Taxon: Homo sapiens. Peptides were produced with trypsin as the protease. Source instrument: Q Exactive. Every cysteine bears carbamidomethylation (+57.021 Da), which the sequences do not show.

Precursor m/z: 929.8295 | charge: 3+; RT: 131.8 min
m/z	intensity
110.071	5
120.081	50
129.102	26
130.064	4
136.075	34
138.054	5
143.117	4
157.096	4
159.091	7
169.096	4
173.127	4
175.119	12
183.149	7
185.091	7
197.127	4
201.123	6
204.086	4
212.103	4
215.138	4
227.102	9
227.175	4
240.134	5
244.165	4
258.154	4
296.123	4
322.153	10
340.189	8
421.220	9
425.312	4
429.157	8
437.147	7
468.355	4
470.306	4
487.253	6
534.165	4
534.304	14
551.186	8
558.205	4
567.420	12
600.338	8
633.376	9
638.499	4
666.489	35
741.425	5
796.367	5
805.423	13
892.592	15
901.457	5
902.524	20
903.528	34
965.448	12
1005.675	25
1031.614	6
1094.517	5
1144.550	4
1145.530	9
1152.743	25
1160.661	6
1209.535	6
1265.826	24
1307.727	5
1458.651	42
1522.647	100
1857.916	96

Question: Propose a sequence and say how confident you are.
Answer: KILIVVPEIFLPSEDECGDVLVM[Oxidation]R
Estimated probability: 0.99

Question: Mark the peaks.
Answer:
m/z 120.081: imm(F)
m/z 157.096: internal PS-CO
m/z 175.119: y1+
m/z 185.091: internal PS
m/z 197.127: internal VP
m/z 227.102: internal PE
m/z 227.175: internal IL
m/z 258.154: y2-CH4SO+
m/z 322.153: y2+
m/z 340.189: internal PEI
m/z 421.220: y3+
m/z 425.312: internal LIVV
m/z 468.355: b4+
m/z 470.306: y4-CH4SO+
m/z 487.253: internal PEIF
m/z 534.304: y4+
m/z 558.205: internal PSEDE
m/z 567.420: b5+
m/z 600.338: internal PEIFL
m/z 633.376: y5+
m/z 638.499: a6+
m/z 666.489: b6+
m/z 741.425: y7-CH4SO+
m/z 805.423: y7+
m/z 892.592: b8+
m/z 901.457: y8-CH4SO+
m/z 965.448: y8+
m/z 1005.675: b9+
m/z 1094.517: y9+
m/z 1145.530: y10-CH4SO+
m/z 1152.743: b10+
m/z 1209.535: y10+
m/z 1265.826: b11+
m/z 1458.651: y13-CH4SO+
m/z 1522.647: y13+

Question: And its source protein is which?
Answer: Signal peptide, CUB and EGF-like domain-containing protein 3 (SCUBE3, Q8IX30), residues 841 to 864.